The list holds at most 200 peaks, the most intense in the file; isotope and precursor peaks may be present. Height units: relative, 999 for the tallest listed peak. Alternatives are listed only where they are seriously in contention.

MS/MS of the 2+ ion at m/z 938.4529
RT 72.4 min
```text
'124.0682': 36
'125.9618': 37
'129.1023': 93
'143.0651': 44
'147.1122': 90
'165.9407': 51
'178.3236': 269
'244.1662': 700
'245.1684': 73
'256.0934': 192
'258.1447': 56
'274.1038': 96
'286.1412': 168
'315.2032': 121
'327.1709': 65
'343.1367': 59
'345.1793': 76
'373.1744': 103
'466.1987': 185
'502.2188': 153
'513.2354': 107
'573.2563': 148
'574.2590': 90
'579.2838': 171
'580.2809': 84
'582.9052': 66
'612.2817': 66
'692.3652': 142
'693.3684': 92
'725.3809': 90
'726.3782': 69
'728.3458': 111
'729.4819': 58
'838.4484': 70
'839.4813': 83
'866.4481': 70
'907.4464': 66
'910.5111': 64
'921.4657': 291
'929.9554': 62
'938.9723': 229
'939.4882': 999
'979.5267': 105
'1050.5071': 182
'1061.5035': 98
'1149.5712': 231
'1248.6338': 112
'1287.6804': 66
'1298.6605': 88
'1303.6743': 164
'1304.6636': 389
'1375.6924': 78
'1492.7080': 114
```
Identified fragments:
129.1023	y1-18
147.1122	y1
244.1662	y2
245.1684	y2 M+1
256.0934	b3-18
258.1447	TGV internal
274.1038	b3
286.1412	GVE internal
315.2032	y3
345.1793	a4
373.1744	b4
466.1987	y4
502.2188	b5
513.2354	PSNVD internal
573.2563	b6
574.2590	b6 M+1
579.2838	y5
692.3652	y6
693.3684	y6 M+1
929.9554	p-17(2+)
1303.6743	y12
Potential peptides:
  DTGVEAPSNVDVILC(+47.98)APK - very likely
Modified residues: trioxidation on C15
Elemental formula: C78H130N20O31S
Calculated monoisotopic mass: 1874.8932 Da
Mass error: -1.0 ppm
Explained intensity: 41%
Backbone bonds with an ion: 10 of 17
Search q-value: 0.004
Stretches of unproven order: D1-G3, P7-V12

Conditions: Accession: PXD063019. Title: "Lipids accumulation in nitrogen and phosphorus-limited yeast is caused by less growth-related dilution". Species in the dataset: Yarrowia lipolytica and Rhodotorula toruloides. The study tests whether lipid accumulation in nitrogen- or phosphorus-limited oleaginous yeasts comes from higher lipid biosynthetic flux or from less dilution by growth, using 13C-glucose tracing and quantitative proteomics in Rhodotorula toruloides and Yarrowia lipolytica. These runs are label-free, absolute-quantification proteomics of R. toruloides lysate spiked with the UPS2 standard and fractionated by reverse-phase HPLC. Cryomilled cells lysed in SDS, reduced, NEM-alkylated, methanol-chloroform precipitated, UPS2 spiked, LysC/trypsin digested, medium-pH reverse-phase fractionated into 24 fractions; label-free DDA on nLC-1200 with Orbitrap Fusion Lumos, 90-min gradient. Recorded for this sample: strain: IFO0880; material: cells; method: label-free data-dependent acquisition, Orbitrap Fusion Lumos. The protease used was trypsin. The fragmentation method was HCD.